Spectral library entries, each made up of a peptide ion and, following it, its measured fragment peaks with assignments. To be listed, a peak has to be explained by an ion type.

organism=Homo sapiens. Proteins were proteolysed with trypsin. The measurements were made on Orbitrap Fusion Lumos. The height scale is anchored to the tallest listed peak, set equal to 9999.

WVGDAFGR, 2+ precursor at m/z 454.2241
120.080|5732 [imm. F]
159.091|3584 [imm. W]
175.119|900 [y1]
258.160|5327 [a2]
379.208|762 [y3]
450.246|3830 [y4]
565.273|902 [y5]
622.294|9999 [y6]
721.363|3625 [y7]
Probability correct: 0.99

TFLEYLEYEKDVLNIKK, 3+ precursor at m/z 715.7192
200.139|602 [internal LN-CO]
215.139|750 [internal LE-CO]
221.128|9999 [a2]
228.134|392 [internal LN]
242.185|399 [internal IK]
243.134|1178 [internal LE]
249.123|3034 [b2]
265.119|627 [internal EY-CO]
275.207|823 [y2]
277.153|485 [internal YL]
293.113|485 [internal EY]
406.197|1289 [internal LEY]
502.335|718 [y4]
746.425|735 [y12(2+)]
827.964|1471 [y13(2+)]
829.516|592 [y7]
883.973|384 [y14-NH3(2+)]
892.481|1684 [y14(2+)]
949.019|3208 [y15(2+)]
957.598|571 [y8]
1086.650|946 [y9]
1249.721|1033 [y10]
1378.750|1163 [y11]
1491.853|444 [y12]
Probability correct: 0.99

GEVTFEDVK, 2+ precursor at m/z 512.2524
120.081|978 [imm. F]
129.102|1600 [y1-H2O]
130.086|624 [y1-NH3]
147.113|1656 [y1]
159.076|4646 [a2]
187.071|6093 [b2]
221.128|662 [internal TF-CO]
246.181|3064 [y2]
249.124|1107 [internal TF]
286.140|1231 [b3]
361.208|1246 [y3]
392.146|1202 [internal FED]
490.252|1343 [y4]
493.193|1423 [internal TFED]
637.318|4099 [y5]
738.365|9999 [y6]
837.433|5053 [y7]
Probability correct: 0.99

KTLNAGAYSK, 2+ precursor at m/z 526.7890
129.101|9999 [y1-H2O]
130.086|1846 [y1-NH3]
136.075|985 [imm. Y]
147.112|2368 [y1]
234.144|2914 [y2]
397.209|1301 [y3]
517.782|1395 [parent-H2O(2+)]
518.276|2660 [parent-NH3(2+)]
596.302|2347 [y6]
656.374|1251 [b7]
710.348|1889 [y7]
819.426|1353 [b8]
823.416|3671 [y8]
906.473|1489 [b9]
924.478|5173 [y9]
Probability correct: 0.99